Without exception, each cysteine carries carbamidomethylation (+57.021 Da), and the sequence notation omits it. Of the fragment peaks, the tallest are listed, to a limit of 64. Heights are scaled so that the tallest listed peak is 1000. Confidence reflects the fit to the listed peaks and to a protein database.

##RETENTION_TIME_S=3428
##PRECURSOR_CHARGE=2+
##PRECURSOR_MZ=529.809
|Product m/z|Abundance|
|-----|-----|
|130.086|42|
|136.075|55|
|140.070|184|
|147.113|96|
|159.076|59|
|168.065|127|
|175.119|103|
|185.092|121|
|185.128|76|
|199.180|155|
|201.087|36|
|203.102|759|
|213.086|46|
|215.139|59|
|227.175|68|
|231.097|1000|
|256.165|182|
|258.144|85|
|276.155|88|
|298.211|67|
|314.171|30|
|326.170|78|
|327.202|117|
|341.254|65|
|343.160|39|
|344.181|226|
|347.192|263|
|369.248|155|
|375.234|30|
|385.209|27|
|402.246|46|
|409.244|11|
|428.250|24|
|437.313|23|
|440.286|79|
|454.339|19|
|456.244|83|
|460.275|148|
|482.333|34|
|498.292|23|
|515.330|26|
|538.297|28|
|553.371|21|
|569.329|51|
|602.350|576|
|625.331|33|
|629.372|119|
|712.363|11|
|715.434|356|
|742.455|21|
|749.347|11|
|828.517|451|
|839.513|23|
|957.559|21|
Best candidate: TELIAAIAEK (0.99)
Mods: none; Theoretical neutral mass: 1057.6019 Da; Measured neutral mass: 1057.603 Da
Peaks accounted for: y1-NH3 at 130.086, y1 at 147.113, internal IA at 185.128, internal LI-CO at 199.180, internal AE at 201.087, a2 at 203.102, b2-H2O at 213.086, internal LI at 227.175, b2 at 231.097, internal IAA at 256.165, y2-H2O at 258.144, y2 at 276.155, internal LIA at 298.211, internal IAE at 314.171, b3-H2O at 326.170, internal AAIA at 327.202, b3 at 344.181, y3 at 347.192, internal LIAA at 369.248, internal AIAE at 385.209, y4 at 460.275, y6 at 602.350, y7 at 715.434, y8 at 828.517, y9 at 957.559

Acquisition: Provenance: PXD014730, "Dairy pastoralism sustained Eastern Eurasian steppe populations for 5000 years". Ancient dental calculus from individuals at archaeological sites in the Eastern Eurasian steppe was analysed by shotgun proteomics to detect dietary milk proteins. The aim was to date the onset of ruminant and horse dairying across about 5000 years. Proteolysis was carried out with trypsin. Recorded on Q Exactive.